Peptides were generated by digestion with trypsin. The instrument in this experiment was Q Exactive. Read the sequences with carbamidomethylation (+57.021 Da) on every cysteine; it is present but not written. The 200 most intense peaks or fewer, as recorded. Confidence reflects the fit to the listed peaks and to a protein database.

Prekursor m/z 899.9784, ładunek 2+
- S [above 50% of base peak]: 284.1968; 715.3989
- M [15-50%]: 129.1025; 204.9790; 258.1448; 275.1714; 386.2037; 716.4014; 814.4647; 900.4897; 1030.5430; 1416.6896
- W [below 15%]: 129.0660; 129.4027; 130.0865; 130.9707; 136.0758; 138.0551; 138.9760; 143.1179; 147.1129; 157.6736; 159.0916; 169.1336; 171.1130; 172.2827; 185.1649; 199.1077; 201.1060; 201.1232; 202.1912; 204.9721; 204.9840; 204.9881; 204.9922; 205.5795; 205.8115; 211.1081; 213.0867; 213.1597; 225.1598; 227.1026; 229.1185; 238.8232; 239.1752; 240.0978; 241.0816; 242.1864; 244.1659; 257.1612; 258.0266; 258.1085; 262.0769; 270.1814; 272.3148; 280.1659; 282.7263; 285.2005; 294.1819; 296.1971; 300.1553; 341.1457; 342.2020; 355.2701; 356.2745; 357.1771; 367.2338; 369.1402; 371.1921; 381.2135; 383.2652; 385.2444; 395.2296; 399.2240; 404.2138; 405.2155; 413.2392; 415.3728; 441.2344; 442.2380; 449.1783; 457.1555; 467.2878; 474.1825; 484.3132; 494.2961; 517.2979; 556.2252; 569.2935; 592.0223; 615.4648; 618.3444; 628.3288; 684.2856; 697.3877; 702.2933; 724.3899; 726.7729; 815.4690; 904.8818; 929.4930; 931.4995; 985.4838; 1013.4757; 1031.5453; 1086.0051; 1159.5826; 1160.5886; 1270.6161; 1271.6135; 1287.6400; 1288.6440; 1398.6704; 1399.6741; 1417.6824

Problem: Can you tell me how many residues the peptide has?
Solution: It contains 16 residues.

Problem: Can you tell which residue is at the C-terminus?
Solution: Lysine (K)

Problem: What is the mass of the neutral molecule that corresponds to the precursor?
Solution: Result 1797.942 Da; calc: (m/z − 1.00728) × 2.

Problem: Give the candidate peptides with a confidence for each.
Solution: LGLVEQETDVPTLEQK
Match probability: 99%
Also possible: n/a

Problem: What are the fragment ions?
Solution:
147.1129  y1
275.1714  y2
404.2138  y3
517.2979  y4
618.3444  y5
715.3989  y6
814.4647  y7
929.4930  y8
1030.5430  y9
1159.5826  y10
1287.6400  y11
1416.6896  y12
171.1130  b2
284.1968  b3
383.2652  b4
985.4838  b9
129.1025  y1-18
130.0865  y1-17
257.1612  y2-18
258.1448  y2-17
386.2037  y3-18
697.3877  y6-18
1270.6161  y11-17
1398.6704  y12-18
494.2961  b5-18
143.1179  a2
355.2701  a4
185.1649  internal-LV-28
199.1077  internal-PT
201.1232  internal-VE-28
211.1081  internal-VE-18
213.1597  internal-LV
229.1185  internal-VE
240.0978  internal-EQ-18
258.1085  internal-EQ
270.1814  internal-GLV
342.2020  internal-LVE
357.1771  internal-VEQ
371.1921  internal-LEQ
399.2240  internal-GLVE
441.2344  internal-PTLE
474.1825  internal-QETD
569.2935  internal-PTLEQ
285.2005  b3 13C
356.2745  a4 13C
405.2155  y3 13C
442.2380  internal-PTLE 13C
716.4014  y6 13C
815.4690  y7 13C
1031.5453  y9 13C
1160.5886  y10 13C
1271.6135  y11-17 13C
1288.6440  y11 13C
1399.6741  y12-18 13C
1417.6824  y12 13C

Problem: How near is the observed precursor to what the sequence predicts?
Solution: We calculate m/z 899.9753, so the error is +3.5 ppm.

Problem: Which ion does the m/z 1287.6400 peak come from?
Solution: That peak, m/z 1287.6400, is y11: the last 11 residues (QETDVPTLEQK), charge 1+.